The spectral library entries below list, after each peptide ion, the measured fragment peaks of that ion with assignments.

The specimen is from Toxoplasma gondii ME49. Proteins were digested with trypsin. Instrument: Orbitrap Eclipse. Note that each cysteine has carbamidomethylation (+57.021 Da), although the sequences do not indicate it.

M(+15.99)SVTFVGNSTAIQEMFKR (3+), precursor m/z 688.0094
120.081 | 196 = immonium F
129.102 | 381
136.076 | 54
143.082 | 56
147.113 | 49
157.134 | 106
173.128 | 58
175.119 | 183 = y1
181.521 | 267
185.129 | 196
201.086 | 49
201.120 | 57
207.080 | 100 = a2
217.084 | 58
219.149 | 79
221.129 | 136
235.075 | 263 = b2
249.124 | 135
249.161 | 65
270.145 | 138 = b3-CH4SO
272.173 | 65
314.172 | 62
316.133 | 78 = b3-H2O
325.150 | 52
330.181 | 82 = int(VTF-H2O)
334.144 | 256 = b3
348.195 | 80 = int(VTF)
361.119 | 63
375.169 | 69
401.211 | 59
410.713 | 59 = y6-H2O++
414.254 | 96
414.754 | 107
417.177 | 88 = b4-H2O
435.194 | 64 = b4
450.287 | 62 = y3
466.237 | 58
559.642 | 63
581.326 | 134 = y4
601.409 | 86
663.330 | 65 = b6-H2O
670.320 | 97
682.835 | 63 = y12-NH3++
691.347 | 244 = y12++
710.370 | 179 = y5
740.882 | 176 = y13++
814.419 | 109 = y14++
814.923 | 148 = y14++ M+1
821.410 | 87 = y6-NH3
827.502 | 851
828.504 | 1000
838.424 | 411 = y6
848.431 | 69
856.429 | 82 = y15-NH3++
864.939 | 167 = y15++
865.444 | 302 = y15++ M+1
914.969 | 81
951.505 | 258 = y7
975.574 | 250
1022.547 | 288 = y8
1061.598 | 138
1062.604 | 412
1074.517 | 493
1123.587 | 170 = y9
1149.594 | 68
1191.647 | 333
1210.632 | 137 = y10
1262.689 | 209
1325.701 | 78
1381.694 | 264 = y12
1382.697 | 285 = y12 M+1
Estimated confidence: 99%

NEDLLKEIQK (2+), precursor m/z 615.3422
86.096 | 577 = immonium L/I
106.461 | 114
110.071 | 232
111.914 | 115
120.080 | 333
129.102 | 533 = y1-H2O
130.086 | 176 = y1-NH3
136.075 | 238
141.377 | 176
147.113 | 307 = y1
173.362 | 174
175.119 | 342
181.522 | 292
201.123 | 457
216.097 | 333 = a2
226.083 | 216 = b2-H2O
240.097 | 239
244.092 | 515 = b2
359.119 | 598 = b3
388.254 | 194 = y3
472.205 | 256 = b4
489.248 | 209
493.797 | 430 = y8++
517.299 | 208 = y4
606.832 | 424 = precursor-NH3++
612.290 | 201
635.290 | 209
679.856 | 228
731.838 | 227
758.482 | 528 = y6
760.355 | 1000
808.885 | 539
871.563 | 376 = y7
986.587 | 598 = y8
Estimated confidence: 99%

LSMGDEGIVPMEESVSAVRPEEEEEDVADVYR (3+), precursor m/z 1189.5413
120.081 | 14
171.112 | 12 = int(GI)
175.119 | 70 = y1
181.521 | 64
185.091 | 11
187.070 | 15 = int(EG)
197.127 | 16 = int(VP)
201.105 | 11 = int(PM-CO)
201.124 | 20 = b2
217.081 | 11 = int(ES)
229.101 | 18 = int(PM)
230.636 | 11
254.151 | 12
259.092 | 11 = int(EE)
291.005 | 14
300.157 | 15 = int(EGI)
302.097 | 21 = int(GDE)
304.097 | 37 = int(MGD)
321.156 | 16 = y2-NH3
349.188 | 12
371.176 | 22 = b4-H2O
391.128 | 13 = int(SMGD)
436.215 | 24
437.251 | 133 = y3
442.210 | 12
487.189 | 21 = int(PMEE)
504.215 | 15 = b5
542.153 | 17
552.280 | 19 = y4
575.254 | 14
623.313 | 15 = y5
655.271 | 21
662.280 | 18 = a7
672.271 | 35 = b7-H2O
690.282 | 20 = b7
719.366 | 47
722.386 | 134 = y6
738.315 | 21
739.328 | 15
757.344 | 17
775.367 | 24
785.341 | 18
820.395 | 16
837.411 | 23 = y7
851.473 | 15
877.431 | 30
878.457 | 23
906.414 | 35
953.438 | 22 = y16++
964.462 | 38
965.483 | 28
966.463 | 27 = y8
996.964 | 34 = y17++
1035.499 | 17
1036.510 | 22
1090.013 | 65 = y19++
1090.529 | 23
1114.993 | 20
1150.519 | 16
1154.536 | 71 = y20++
1219.057 | 39 = y21++
1224.540 | 25 = y10
1284.588 | 40 = y22++
1312.609 | 23
1324.103 | 64 = y23-H2O++
1333.102 | 1000 = y23++
1353.595 | 23 = y11
1373.643 | 41 = y24-H2O++
1382.637 | 333 = y24++
1387.683 | 18
1439.182 | 57 = y25++
1439.658 | 20
1467.690 | 137 = y26++
1523.213 | 21 = y27-H2O++
1532.210 | 56 = y27++
1532.688 | 20
1579.671 | 48 = y13
1589.734 | 17 = y28++
1618.234 | 44 = y29++
1943.822 | 51
Estimated confidence: 99%

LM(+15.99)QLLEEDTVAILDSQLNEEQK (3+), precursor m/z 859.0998
110.071 | 61
120.080 | 287
129.102 | 127 = y1-H2O
136.076 | 110
147.113 | 149 = y1
157.134 | 77 = int(AI-CO)
159.092 | 95
169.097 | 63
171.113 | 90 = int(VA)
173.128 | 72 = int(TV-CO)
175.119 | 121
180.102 | 148
181.496 | 129
185.092 | 64
185.128 | 101 = int(AI)
185.165 | 118
197.128 | 74 = b2-CH4SO
199.181 | 64
201.123 | 122 = int(TV)
213.160 | 95
216.098 | 130 = int(SQ)
226.119 | 98
227.103 | 70
229.119 | 118 = int(LD)
240.097 | 62
240.135 | 69
242.149 | 71 = int(QL)
244.094 | 61 = int(NE)
245.127 | 120
258.146 | 119 = y2-NH3
261.127 | 141 = b2
275.173 | 99 = y2
282.181 | 81
316.163 | 86
361.188 | 61 = a3
386.204 | 147 = y3-H2O
387.192 | 70 = y3-NH3
389.186 | 195 = b3
404.214 | 98 = y3
457.158 | 90
474.277 | 76 = a4
485.245 | 72 = b4-NH3
487.256 | 72
502.270 | 200 = b4
531.264 | 69
533.258 | 167 = y4
536.258 | 150
545.264 | 260
576.275 | 114
585.791 | 292
591.325 | 82
598.317 | 71
615.354 | 251 = b5
630.313 | 253
647.301 | 335 = y5
689.356 | 129
721.464 | 73
729.375 | 76
732.381 | 67
742.354 | 66
744.400 | 263 = b6
760.386 | 283 = y6
785.378 | 74
787.421 | 153
800.392 | 71
844.486 | 70
871.420 | 155 = y7-NH3
873.442 | 111 = b7
888.451 | 114 = y7
889.468 | 137
901.471 | 92
902.499 | 240
945.445 | 81
973.553 | 93
975.475 | 447 = y8
988.470 | 174 = b8
1004.503 | 136
1005.507 | 241
1071.507 | 447 = b9-H2O
1073.474 | 149 = y9-NH3
1089.517 | 359 = b9
1090.506 | 1000 = y9
1101.597 | 97
1146.527 | 90
1160.686 | 77
1170.576 | 105 = b10-H2O
1174.687 | 99
1185.581 | 89 = y10-H2O
1186.574 | 124 = y10-NH3
1188.600 | 108 = b10
1203.584 | 710 = y10
1238.616 | 171
1241.607 | 121 = b11-H2O
1257.691 | 106
1259.623 | 203 = b11
1281.650 | 149
1316.668 | 324 = y11
1387.706 | 259 = y12
1401.671 | 104
1472.720 | 101
Estimated confidence: 99%

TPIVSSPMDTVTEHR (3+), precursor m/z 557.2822
110.071 | 102 = immonium H
120.081 | 157
129.102 | 172
130.086 | 124
136.075 | 97
147.113 | 184
171.112 | 271 = a2
173.128 | 123 = int(TV-CO)
175.119 | 248 = y1
183.149 | 202 = int(PI-CO)
185.165 | 174 = int(IV-CO)
198.088 | 71
199.107 | 240 = b2
201.124 | 104 = int(TV)
211.144 | 162 = int(PI)
213.160 | 82 = int(IV)
214.623 | 65
217.064 | 82
217.138 | 64
234.123 | 62
245.060 | 78
252.101 | 55
260.197 | 181
262.086 | 201
271.636 | 61 = y4++
272.173 | 74
295.150 | 56 = y2-NH3
297.156 | 78
310.213 | 57 = int(PIV)
312.183 | 359 = y2
327.695 | 78
344.129 | 271 = int(PMD)
361.155 | 168
371.697 | 65 = y6++
411.261 | 167 = b4
441.221 | 156 = y3
442.245 | 89
442.758 | 76
459.235 | 229
465.257 | 72
465.762 | 77
466.267 | 77
468.252 | 56
474.755 | 118
490.294 | 61
491.292 | 86
499.301 | 56
519.292 | 62
531.291 | 69
534.253 | 75 = y9-H2O++
534.752 | 80 = y9-NH3++
535.988 | 100
536.321 | 213
539.263 | 57
542.270 | 1000 = y4
543.264 | 705 = y9++
543.759 | 416
548.759 | 105
549.304 | 73
551.937 | 57
567.313 | 280 = b6-H2O
577.764 | 71 = y10-H2O++
580.828 | 64
585.327 | 165 = b6
586.773 | 146 = y10++
605.313 | 114
606.313 | 151
621.279 | 57 = y11-H2O++
622.341 | 60
630.287 | 64 = y11++
630.789 | 76 = y11++ M+1
641.338 | 352 = y5
654.793 | 63
670.818 | 67 = y12-H2O++
679.821 | 92 = y12++
706.370 | 70
725.369 | 74 = y6-NH3
730.374 | 66
742.388 | 379 = y6
752.383 | 224
753.387 | 629
827.413 | 74
839.407 | 72 = y7-H2O
840.403 | 93
851.439 | 118
852.452 | 175
853.435 | 141
857.414 | 616 = y7
868.427 | 62
869.417 | 70
928.443 | 118 = b9
929.482 | 118
966.496 | 56
967.490 | 72
988.451 | 231 = y8
1009.470 | 56
1085.509 | 226 = y9
1172.534 | 65 = y10
1259.567 | 89 = y11
1260.567 | 137 = y11 M+1
Estimated confidence: 90%